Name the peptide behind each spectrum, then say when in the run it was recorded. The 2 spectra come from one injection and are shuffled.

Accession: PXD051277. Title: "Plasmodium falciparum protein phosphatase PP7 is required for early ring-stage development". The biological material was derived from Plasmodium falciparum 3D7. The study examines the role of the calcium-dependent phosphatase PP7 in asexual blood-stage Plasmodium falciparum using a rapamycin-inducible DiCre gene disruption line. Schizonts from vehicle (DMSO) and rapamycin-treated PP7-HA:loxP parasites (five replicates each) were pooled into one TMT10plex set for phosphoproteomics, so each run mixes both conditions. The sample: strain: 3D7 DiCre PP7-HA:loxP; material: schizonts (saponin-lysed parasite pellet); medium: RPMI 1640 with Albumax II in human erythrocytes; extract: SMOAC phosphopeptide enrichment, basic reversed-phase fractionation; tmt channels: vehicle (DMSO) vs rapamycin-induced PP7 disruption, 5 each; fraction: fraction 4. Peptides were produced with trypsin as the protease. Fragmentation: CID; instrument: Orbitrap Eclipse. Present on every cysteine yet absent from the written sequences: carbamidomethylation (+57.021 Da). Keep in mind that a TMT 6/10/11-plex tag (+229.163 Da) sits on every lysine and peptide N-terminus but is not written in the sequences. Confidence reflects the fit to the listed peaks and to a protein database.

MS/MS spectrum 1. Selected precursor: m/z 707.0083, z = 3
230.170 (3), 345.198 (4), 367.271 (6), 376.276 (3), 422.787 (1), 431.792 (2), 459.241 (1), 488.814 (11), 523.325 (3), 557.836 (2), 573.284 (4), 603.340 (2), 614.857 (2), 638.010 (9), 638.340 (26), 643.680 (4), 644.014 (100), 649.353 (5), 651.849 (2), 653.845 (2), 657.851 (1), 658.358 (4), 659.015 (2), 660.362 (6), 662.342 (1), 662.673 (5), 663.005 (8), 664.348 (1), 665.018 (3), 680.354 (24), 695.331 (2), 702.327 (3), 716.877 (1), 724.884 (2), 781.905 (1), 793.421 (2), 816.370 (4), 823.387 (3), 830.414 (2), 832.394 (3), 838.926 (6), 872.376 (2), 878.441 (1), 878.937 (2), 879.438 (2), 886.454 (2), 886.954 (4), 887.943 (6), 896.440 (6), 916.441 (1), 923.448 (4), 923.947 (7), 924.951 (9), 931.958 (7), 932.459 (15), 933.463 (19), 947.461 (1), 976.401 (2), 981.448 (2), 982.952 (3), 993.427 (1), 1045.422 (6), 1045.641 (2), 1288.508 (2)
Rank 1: DNNENCS(ph)NEKK, confident, 99%
Interpreted peaks:
230.170,tag ion
345.198,b1
367.271,y2 2+
376.276,y1
422.787,y3-H2O 2+
431.792,y3 2+
459.241,b2
488.814,y4 2+
523.325,y5-H3PO4 2+
573.284,b3
603.340,y6-H3PO4 2+
660.362,y7-H3PO4 2+
702.327,b4
724.884,y8-H3PO4 2+
781.905,y9-H3PO4 2+
816.370,b5
823.387,b10-H3PO4 2+
838.926,y10-H3PO4 2+
872.376,b10 2+
976.401,b6
1045.422,b7-H3PO4
1045.641,y5-H3PO4
1288.508,b9-H3PO4
tR = 27.5 min

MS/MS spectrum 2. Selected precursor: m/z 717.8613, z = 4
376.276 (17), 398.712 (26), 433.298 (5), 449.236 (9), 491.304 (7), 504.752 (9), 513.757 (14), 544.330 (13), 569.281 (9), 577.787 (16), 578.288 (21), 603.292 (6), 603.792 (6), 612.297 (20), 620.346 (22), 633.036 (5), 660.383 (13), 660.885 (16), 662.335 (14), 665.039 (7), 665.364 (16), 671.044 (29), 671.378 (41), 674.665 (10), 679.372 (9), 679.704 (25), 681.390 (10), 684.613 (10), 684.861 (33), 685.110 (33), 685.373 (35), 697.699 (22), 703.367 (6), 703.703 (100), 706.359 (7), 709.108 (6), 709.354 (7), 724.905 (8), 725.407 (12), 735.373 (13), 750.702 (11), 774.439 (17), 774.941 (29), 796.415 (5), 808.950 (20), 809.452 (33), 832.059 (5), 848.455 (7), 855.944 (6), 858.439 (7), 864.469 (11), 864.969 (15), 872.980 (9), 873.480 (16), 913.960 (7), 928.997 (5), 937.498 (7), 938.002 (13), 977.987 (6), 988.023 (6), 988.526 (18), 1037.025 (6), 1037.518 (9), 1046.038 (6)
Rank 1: VTNHDTEQS(ph)VENKLDEDK, confident, 99%
Interpreted peaks:
376.276,y1
398.712,b5 2+
449.236,b6 2+
491.304,y2
504.752,b7-H2O 2+
513.757,b7 2+
544.330,b3
577.787,b8 2+
578.288,b8 2+ M+1
612.297,b9-H3PO4 2+
620.346,y3
660.383,y7 2+
660.885,y7 2+ M+1
681.390,b4
724.905,y8 2+
725.407,y8 2+ M+1
735.373,y4
774.439,y9 2+
774.941,y9 2+ M+1
796.415,b5
808.950,y10-H3PO4 2+
809.452,y10-H3PO4 2+ M+1
848.455,y5
872.980,y11-H3PO4 2+
873.480,y11-H3PO4 2+ M+1
937.498,y12-H3PO4 2+
938.002,y12-H3PO4 2+ M+1
988.023,y13-H3PO4 2+
tR = 72.6 min